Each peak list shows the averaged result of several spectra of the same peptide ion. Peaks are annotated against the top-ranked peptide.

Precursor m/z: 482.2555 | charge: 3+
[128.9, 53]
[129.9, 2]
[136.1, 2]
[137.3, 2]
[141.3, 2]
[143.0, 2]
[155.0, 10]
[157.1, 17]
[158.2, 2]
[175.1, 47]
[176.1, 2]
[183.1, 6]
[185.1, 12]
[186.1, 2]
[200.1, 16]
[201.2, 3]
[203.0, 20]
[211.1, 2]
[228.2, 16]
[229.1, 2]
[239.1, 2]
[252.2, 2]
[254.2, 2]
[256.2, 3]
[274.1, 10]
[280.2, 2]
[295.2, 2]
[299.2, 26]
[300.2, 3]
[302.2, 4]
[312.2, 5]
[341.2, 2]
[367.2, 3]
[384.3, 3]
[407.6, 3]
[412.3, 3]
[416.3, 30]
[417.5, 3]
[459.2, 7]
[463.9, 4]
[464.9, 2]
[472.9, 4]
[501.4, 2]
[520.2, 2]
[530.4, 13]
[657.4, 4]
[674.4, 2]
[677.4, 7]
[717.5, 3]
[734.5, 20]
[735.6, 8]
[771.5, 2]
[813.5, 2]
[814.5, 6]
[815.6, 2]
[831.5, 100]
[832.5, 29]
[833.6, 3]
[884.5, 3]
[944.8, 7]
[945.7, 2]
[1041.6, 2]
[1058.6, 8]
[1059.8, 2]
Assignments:
m/z 312.2: y2
m/z 459.2: y3
m/z 677.4: y5
m/z 734.5: y6
m/z 831.5: y7
m/z 416.3: y7 2+
m/z 472.9: y8 2+
m/z 1058.6: y9
m/z 203.0: b2
m/z 274.1: b3
m/z 157.1: y1-H2O
m/z 295.2: y2-NH3
m/z 814.5: y7-NH3
m/z 1041.6: y9-NH3
m/z 185.1: b2-H2O
m/z 256.2: b3-H2O
m/z 175.1: y1 or a2
m/z 735.6: y6 13C
m/z 815.6: y7-NH3 13C
m/z 832.5: y7 13C
Best candidate: AMAINLPGFAFHR, 99%
Elemental formula: C67H101N19O15S
Calculated monoisotopic mass: 1443.7445 Da
Cleavages seen: 9 of 12

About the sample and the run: Biological source: Zea mays. The fragments were produced by HCD. Low-resolution MS/MS; allow 0.5 m/z on fragment masses.